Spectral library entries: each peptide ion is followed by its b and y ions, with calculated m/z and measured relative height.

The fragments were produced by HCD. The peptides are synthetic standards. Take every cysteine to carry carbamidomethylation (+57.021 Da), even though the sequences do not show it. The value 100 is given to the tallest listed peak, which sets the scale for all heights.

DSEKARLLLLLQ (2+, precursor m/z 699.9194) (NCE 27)
(147.076;36) "y1",(203.066;3) "b2",(260.160;32) "y2",(332.109;3) "b3",(373.245;9) "y3",(457.259;6) "b8^2+",
(460.204;1) "b4",(486.329;5) "y4",(513.801;34) "b9^2+",(531.241;2) "b5",(534.369;4) "y9^2+",(570.343;100) "b10^2+",
(599.413;1) "y5",(626.885;84) "b11^2+",(642.406;10) "y11^2+",(687.342;3) "b6",(800.426;5) "b7",(868.598;3) "y7",
(913.510;16) "b8",(939.635;6) "y8",(1026.594;26) "b9",(1067.730;2) "y9",(1139.678;34) "b10",(1252.762;14) "b11"

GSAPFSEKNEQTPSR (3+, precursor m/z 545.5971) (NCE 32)
(145.061;6) "b2",(175.119;5) "y1",(180.106;4) "y3^2+",(216.098;2) "b3",(262.151;2) "y2",(359.204;38) "y3",
(402.698;2) "b8^2+",(460.251;29) "y4",(480.249;14) "y8^2+",(544.770;9) "y9^2+",(588.286;90) "y10^2+",(661.820;80) "y11^2+",
(710.347;100) "y12^2+",(717.353;15) "y6",(745.865;11) "y13^2+",(831.396;27) "y7",(959.490;9) "y8",(1088.533;4) "y9",
(1175.565;11) "y10",(1322.634;2) "y11"

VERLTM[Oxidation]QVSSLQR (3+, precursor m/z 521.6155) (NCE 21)
(175.119;2) "y1",(229.118;3) "b2",(295.666;4) "y5^2+",(303.178;3) "y2",(345.201;3) "y6^2+",(373.697;7) "b6^2+",
(409.230;3) "y7^2+",(416.262;4) "y3",(437.726;36) "b7^2+",(482.748;3) "y8^2+",(487.260;39) "b8^2+",(498.303;2) "b4",
(503.294;15) "y4",(530.776;8) "b9^2+",(533.271;2) "y9^2+",(590.326;100) "y5",(599.351;4) "b5",(667.864;6) "y11^2+",
(689.394;14) "y6",(732.385;4) "y12^2+",(746.387;7) "b6",(817.453;7) "y7",(874.445;17) "b7",(973.514;3) "b8"

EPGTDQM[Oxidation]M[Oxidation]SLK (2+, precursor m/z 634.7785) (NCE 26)
(147.113;66) "y1",(227.103;4) "b2",(260.197;21) "y2",(321.153;3) "y5^2+",(347.229;43) "y3",(385.183;4) "y6^2+",
(442.696;17) "y7^2+",(493.220;26) "y8^2+",(494.264;37) "y4",(500.199;2) "b5",(521.731;58) "y9^2+",(570.257;42) "y10^2+",
(628.257;1) "b6",(641.300;53) "y5",(769.358;74) "y6",(884.385;100) "y7",(985.433;6) "y8",(1009.360;1) "b9",
(1042.454;35) "y9",(1122.444;2) "b10"

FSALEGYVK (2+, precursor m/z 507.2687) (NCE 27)
(147.113;6) "y1",(235.108;38) "b2",(246.181;5) "y2",(306.145;9) "b3",(354.700;2) "y6^2+",(390.219;2) "y7^2+",
(409.245;2) "y3",(419.229;2) "b4",(466.266;17) "y4",(595.309;32) "y5",(708.393;36) "y6",(779.430;100) "y7",
(866.462;68) "y8"

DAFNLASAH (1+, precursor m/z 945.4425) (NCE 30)
(156.077;97) "y1",(187.071;12) "b2",(227.114;44) "y2",(314.146;100) "y3",(334.140;31) "b3",(385.183;71) "y4",
(448.183;64) "b4",(498.267;32) "y5",(561.267;58) "b5",(612.310;20) "y6",(632.304;14) "b6"

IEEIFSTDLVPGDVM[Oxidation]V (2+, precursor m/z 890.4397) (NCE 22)
(265.122;7) "y2",(364.190;2) "y3",(372.177;3) "b3",(632.329;2) "b5",(633.291;100) "y6",(732.360;8) "y7",
(935.436;4) "b8",(1048.520;9) "b9",(1061.518;1) "y10",(1147.588;21) "b10",(1515.758;1) "b14"

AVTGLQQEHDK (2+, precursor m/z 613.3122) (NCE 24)
(147.113;3) "y1",(171.113;15) "b2",(262.140;6) "y2",(272.160;8) "b3",(329.182;4) "b4",(399.199;6) "y3",
(442.266;6) "b5",(449.225;2) "y7^2+",(477.736;11) "y8^2+",(528.259;100) "y9^2+",(570.325;3) "b6",(577.794;6) "y10^2+",
(656.300;8) "y5",(698.383;2) "b7",(784.358;17) "y6",(827.426;2) "b8",(897.442;6) "y7",(954.464;18) "y8",
(964.485;5) "b9",(1055.512;30) "y9",(1079.512;4) "b10"

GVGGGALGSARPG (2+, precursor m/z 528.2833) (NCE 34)
(157.097;20) "b2",(173.092;10) "y2",(214.119;6) "b3",(271.140;3) "b4",(328.162;1) "b5",(329.193;6) "y3",
(399.199;6) "b6",(400.230;7) "y4",(487.262;15) "y5",(512.283;2) "b7",(544.284;100) "y6",(657.368;48) "y7",
(727.373;4) "b10",(728.405;13) "y8",(785.426;15) "y9",(842.448;11) "y10",(883.474;3) "b11",(899.469;55) "y11"

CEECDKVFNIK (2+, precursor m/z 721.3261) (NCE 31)
(147.113;67) "y1",(260.197;42) "y2",(290.081;100) "b2",(374.240;39) "y3",(374.739;1) "y6^2+",(419.123;56) "b3",
(461.176;5) "b7^2+",(512.268;14) "y8^2+",(521.308;66) "y4",(534.710;5) "b8^2+",(576.790;26) "y9^2+",(579.154;11) "b4",
(591.731;16) "b9^2+",(620.377;34) "y5",(641.311;21) "y10^2+",(648.273;6) "b10^2+",(694.181;26) "b5",(748.472;33) "y6",
(822.276;16) "b6",(863.499;34) "y7",(921.344;40) "b7",(1023.529;48) "y8",(1068.412;22) "b8",(1152.572;61) "y9",
(1182.455;34) "b9",(1281.614;7) "y10",(1295.539;14) "b10"

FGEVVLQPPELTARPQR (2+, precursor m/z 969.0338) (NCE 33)
(175.119;36) "y1",(205.097;14) "b2",(334.140;55) "b3",(400.230;30) "y3",(433.208;59) "b4",(532.277;38) "b5",
(556.331;4) "y4",(582.828;81) "y10^2+",(627.369;7) "y5",(645.361;27) "b6",(646.857;14) "y11^2+",(703.399;17) "y12^2+",
(728.416;6) "y6",(752.933;15) "y13^2+",(773.419;17) "b7",(802.468;37) "y14^2+",(841.500;17) "y7",(866.989;4) "y15^2+",
(870.472;3) "b8",(1067.596;12) "y9",(1164.648;100) "y10",(1292.707;15) "y11",(1405.791;14) "y12",(1504.859;4) "y13",
(1537.837;8) "b14",(1762.949;6) "b16"